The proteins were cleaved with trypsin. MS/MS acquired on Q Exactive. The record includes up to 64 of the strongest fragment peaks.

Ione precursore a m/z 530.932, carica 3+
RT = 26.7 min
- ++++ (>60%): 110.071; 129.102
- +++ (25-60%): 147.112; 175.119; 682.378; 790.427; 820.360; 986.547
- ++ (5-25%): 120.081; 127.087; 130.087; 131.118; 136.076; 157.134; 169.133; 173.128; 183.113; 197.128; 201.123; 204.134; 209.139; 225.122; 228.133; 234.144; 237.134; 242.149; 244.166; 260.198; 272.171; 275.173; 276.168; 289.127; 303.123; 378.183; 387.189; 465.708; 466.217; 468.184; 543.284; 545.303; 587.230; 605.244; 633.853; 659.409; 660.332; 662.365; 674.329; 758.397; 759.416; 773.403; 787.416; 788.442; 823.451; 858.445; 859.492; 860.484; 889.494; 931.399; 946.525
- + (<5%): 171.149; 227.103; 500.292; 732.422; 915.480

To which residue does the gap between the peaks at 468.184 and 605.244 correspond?
A difference of 137.060 is observed; it matches histidine (H), residue mass 137.059.

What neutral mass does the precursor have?
From (m/z − 1.00728) × 3 we get 1589.774 Da.

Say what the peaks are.
110.07 H immonium | 175.12 y1 | 790.43 y6 | 986.55 y8 | 605.24 b5 | 889.49 y7 | 662.37 y5 | 468.18 b4 | 587.23 b5-18 | 773.40 y6-17 | 276.17 y2 | 303.12 b5^2

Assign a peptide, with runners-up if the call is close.
  HTNDHPVQC(cam)IITR	99%